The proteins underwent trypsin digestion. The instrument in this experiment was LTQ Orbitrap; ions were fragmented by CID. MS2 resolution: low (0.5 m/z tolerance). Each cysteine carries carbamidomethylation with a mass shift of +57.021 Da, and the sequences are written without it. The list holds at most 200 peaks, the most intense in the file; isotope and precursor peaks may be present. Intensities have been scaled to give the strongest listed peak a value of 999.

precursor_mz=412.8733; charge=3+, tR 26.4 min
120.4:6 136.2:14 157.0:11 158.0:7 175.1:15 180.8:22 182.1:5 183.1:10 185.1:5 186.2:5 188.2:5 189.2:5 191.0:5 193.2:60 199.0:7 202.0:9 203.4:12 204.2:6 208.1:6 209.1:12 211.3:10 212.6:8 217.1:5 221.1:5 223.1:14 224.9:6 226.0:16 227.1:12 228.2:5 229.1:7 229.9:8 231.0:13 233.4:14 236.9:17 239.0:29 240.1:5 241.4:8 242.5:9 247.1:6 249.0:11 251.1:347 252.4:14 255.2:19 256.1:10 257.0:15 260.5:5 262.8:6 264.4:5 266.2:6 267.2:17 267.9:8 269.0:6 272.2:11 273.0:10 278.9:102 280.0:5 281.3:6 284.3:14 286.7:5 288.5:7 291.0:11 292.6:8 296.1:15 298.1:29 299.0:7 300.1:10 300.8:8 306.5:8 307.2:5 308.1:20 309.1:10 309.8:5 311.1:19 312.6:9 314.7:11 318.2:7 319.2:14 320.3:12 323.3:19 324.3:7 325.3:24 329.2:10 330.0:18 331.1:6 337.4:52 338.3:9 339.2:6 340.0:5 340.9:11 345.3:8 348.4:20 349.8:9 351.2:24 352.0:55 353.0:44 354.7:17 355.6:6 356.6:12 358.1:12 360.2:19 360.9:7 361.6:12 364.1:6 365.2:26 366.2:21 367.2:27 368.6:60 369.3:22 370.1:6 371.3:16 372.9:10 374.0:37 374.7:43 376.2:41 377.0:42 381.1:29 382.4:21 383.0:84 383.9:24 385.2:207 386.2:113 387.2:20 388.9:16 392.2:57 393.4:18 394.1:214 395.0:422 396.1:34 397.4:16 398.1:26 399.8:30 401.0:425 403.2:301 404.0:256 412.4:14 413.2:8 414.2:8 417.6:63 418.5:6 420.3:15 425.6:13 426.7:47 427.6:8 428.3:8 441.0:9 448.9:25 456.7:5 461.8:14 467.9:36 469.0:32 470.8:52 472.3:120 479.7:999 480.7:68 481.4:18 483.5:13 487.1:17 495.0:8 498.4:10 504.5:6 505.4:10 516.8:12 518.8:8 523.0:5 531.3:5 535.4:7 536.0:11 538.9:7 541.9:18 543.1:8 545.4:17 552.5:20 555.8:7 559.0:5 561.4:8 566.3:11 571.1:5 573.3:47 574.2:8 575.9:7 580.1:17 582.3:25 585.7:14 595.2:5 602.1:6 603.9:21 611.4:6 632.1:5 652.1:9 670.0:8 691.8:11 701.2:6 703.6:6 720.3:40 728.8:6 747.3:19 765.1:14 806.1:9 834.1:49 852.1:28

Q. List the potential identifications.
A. DYTHFTSPIR
Confidence in the match: 0.98
Next best: none in contention

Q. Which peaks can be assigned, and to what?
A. 385.2 [y3+] | 472.3 [y4+] | 573.3 [y5+] | 720.3 [y6+] | 479.7 [y8++] | 278.9 [b2+] | 383.0 [b6++] | 426.7 [b7++] | 367.2 [y3-H2O+] | 251.1 [a2+] | 574.2 [y5+ 13C]